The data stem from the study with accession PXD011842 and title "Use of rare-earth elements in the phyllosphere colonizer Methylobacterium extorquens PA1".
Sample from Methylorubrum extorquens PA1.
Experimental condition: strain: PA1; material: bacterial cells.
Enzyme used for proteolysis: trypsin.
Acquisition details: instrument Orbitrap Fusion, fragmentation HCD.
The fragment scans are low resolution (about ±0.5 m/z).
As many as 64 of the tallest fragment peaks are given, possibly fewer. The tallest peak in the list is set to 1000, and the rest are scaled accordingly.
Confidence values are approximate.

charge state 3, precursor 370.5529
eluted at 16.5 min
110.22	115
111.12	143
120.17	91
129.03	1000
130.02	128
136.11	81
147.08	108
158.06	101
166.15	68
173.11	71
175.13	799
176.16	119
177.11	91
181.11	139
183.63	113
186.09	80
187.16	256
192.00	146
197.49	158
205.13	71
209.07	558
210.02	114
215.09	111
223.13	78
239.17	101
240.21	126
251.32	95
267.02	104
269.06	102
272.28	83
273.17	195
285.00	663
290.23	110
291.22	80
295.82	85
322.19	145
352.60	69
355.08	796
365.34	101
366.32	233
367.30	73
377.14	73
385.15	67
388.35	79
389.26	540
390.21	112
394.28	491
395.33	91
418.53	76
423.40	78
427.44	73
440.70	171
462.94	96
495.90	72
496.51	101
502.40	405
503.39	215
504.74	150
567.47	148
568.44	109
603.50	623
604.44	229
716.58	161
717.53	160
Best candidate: GKAHITLVDR
Confidence: confident
Modifications: none
Chemical formula: C48H84N16O14
Calculated mass: 1108.6353 Da
Precursor mass error: +1.4 ppm
Ion assignments: 129.03 b3²⁺, 175.13 y1, 603.50 y5, 389.26 y3, 394.28 b4, 502.40 y4, 366.32 a4, 604.44 y5 13C, 273.17 y2-NH3, 716.58 y6, 240.21 b3-NH3, 110.22 immonium H, 390.21 y3 13C, 290.23 y2, 462.94 y8²⁺, 395.33 b4 13C, 427.44 y7²⁺